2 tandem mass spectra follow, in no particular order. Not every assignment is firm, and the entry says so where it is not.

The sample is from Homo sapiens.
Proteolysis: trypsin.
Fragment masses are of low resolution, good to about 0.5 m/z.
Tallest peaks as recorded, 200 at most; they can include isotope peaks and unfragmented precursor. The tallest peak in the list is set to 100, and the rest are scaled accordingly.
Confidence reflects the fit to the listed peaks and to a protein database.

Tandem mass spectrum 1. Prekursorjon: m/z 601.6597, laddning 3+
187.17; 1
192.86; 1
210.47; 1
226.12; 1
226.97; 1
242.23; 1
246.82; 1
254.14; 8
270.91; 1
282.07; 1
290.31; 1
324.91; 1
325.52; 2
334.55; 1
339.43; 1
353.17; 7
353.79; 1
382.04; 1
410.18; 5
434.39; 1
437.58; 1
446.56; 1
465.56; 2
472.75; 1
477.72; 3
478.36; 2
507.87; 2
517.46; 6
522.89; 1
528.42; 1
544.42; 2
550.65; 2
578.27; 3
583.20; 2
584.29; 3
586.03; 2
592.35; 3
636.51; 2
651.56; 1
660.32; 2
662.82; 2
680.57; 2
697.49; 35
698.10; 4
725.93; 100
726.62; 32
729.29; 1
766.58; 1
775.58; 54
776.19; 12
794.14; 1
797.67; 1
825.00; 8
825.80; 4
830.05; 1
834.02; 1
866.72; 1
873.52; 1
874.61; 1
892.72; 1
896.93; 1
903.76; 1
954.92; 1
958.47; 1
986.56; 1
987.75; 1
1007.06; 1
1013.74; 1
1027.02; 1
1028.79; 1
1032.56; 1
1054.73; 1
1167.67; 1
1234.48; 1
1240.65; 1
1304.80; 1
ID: [+26.0157]-AGVVGPELHEQLLSAEK (prob. 85%); else anything else (prob. 15%)
Calculated mass: 1801.9574 Da; Error: -0.1 ppm; Explained intensity: 67%
What each peak is: 254.14 = b3 | 353.17 = b4 | 410.18 = b5 | 517.46 = y14^3 | 550.65 = y15^3 | 584.29 = y10^2 | 636.51 = b7 | 697.49 = y12^2 | 725.93 = y13^2 | 775.58 = y14^2 | 825.00 = y15^2

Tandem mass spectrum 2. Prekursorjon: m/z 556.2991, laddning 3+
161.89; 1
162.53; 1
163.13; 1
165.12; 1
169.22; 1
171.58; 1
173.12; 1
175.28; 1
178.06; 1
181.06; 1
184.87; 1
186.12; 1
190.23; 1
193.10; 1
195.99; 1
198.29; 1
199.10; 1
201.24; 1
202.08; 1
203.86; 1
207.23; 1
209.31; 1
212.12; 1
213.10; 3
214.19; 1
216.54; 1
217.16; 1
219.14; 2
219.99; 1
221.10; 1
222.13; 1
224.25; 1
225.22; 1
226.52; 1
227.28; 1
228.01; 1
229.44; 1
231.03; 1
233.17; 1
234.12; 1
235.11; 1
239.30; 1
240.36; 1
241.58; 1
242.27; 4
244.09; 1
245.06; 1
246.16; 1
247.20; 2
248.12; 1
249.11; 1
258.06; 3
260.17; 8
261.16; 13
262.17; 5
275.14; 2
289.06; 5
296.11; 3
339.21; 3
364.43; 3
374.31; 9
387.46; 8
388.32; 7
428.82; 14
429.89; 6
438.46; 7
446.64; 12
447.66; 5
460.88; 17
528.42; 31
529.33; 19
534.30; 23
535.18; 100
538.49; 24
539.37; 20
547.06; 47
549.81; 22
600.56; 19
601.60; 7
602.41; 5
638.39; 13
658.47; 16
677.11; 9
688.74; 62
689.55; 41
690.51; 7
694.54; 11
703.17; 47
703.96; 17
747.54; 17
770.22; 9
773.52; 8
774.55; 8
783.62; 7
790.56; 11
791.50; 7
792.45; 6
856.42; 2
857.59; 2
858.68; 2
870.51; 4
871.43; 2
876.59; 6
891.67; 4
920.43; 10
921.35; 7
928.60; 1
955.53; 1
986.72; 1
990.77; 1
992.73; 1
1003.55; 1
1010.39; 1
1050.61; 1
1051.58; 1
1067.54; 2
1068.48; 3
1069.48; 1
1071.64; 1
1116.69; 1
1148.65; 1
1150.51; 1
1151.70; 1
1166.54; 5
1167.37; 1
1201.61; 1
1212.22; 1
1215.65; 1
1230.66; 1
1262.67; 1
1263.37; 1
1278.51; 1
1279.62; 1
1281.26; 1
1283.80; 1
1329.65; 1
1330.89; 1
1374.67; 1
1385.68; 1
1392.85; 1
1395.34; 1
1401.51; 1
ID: RTEM[+15.9949]E[+14.0157]NEFVLIKK (prob. 50%); else RTE[+14.0157]M[+15.9949]ENEFVLIKK (prob. 35%); else anything else (prob. 15%)
What each peak is for the first candidate: 258.06 = b2 | 275.14 = y2 | 339.21 = b5^2 | 374.31 = y6^2 | 387.46 = b6-H2O^2 | 460.88 = b7^2 | 534.30 = b4 or b8^2 | 600.56 = y5 | 601.60 = y5 isotope | 747.54 = y6 | 876.59 = y7 | 920.43 = b7 | 921.35 = b7 isotope | 1067.54 = b8 | 1166.54 = b9 | 1167.37 = b9 isotope